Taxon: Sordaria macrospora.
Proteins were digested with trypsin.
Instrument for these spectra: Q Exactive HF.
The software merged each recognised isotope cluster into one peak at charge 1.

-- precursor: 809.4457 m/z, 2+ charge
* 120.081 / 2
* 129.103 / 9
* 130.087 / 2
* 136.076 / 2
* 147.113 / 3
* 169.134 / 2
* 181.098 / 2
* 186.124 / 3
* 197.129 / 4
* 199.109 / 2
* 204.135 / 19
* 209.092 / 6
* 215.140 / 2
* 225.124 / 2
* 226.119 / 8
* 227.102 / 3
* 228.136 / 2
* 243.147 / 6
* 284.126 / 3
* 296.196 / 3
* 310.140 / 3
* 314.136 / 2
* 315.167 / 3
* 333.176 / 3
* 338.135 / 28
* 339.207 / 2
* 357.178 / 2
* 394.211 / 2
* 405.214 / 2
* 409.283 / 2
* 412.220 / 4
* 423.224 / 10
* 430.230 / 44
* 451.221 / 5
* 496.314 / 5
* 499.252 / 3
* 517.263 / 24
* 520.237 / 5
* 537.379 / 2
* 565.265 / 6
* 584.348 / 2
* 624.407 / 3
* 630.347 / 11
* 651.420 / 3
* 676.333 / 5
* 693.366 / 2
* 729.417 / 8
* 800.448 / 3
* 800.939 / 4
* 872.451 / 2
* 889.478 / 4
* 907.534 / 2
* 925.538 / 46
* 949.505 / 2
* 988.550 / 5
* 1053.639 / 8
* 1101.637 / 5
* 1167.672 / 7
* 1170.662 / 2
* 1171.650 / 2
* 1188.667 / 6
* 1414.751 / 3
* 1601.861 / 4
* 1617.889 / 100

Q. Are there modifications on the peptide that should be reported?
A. Yes, the following: cyclisation to pyroglutamate on the N-terminus.

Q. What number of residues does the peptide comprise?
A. The peptide has 15 residues.

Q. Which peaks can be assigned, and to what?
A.
147.113 y1
204.135 y2
333.176 y3
430.230 y4
517.263 y5
630.347 y6
729.417 y7
925.538 y9
1053.639 y10
1167.672 y11
584.348 y11++
209.092 b2
338.135 b3
451.221 b4
565.265 b5
693.366 b6
889.478 b8
988.550 b9
1101.637 b10
1188.667 b11
1414.751 b13
129.103 y1-H2O
130.087 y1-NH3
186.124 y2-H2O
315.167 y3-H2O
412.220 y4-H2O
499.252 y5-H2O
907.534 y9-H2O
676.333 b6-NH3
872.451 b8-NH3
1170.662 b11-H2O
1171.650 b11-NH3
181.098 a2
310.140 a3
423.224 a4
800.448 p-H2O++
800.939 p-NH3++
1617.889 p
169.134 internal PV-CO
197.129 internal PV
199.109 internal PE-CO
227.102 internal PE
228.136 internal LN
243.147 internal NK
284.126 internal PEG
296.196 internal PVV
314.136 internal SPE
357.178 internal ELN
409.283 internal PVVL
496.314 internal PVVLS

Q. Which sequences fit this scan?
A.
#1 [-17.0265]-QPELNKPVVLSPEGK [99%]

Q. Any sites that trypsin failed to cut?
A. There are none.